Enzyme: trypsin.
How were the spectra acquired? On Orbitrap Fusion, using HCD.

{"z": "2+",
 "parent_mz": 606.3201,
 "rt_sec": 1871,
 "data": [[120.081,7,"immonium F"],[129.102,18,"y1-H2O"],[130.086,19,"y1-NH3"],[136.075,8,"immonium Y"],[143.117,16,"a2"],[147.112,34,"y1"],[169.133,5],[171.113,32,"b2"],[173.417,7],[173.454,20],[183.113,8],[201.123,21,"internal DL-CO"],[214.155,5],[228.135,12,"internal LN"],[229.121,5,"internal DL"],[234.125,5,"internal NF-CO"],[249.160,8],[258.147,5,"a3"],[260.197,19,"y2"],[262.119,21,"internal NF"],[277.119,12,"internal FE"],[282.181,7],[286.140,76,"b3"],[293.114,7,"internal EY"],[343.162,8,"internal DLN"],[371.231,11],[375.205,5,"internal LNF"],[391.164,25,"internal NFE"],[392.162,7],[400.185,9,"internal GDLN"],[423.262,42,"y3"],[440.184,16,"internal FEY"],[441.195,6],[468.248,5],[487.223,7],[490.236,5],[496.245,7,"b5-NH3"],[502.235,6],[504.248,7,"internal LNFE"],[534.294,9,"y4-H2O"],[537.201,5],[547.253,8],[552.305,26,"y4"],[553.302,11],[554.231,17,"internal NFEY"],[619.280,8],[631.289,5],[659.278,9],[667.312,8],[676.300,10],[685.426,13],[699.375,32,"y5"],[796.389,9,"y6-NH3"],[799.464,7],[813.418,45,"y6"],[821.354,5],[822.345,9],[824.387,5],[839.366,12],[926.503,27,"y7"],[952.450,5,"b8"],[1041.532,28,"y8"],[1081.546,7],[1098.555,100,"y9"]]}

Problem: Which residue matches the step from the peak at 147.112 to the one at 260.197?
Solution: A residue mass of 113.084, that of leucine or isoleucine (L/I), matches the observed gap of 113.085.

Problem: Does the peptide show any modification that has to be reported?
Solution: Nope.

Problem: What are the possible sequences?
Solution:
1) IGDLNFEYIK 99%

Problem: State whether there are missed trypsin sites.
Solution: None present.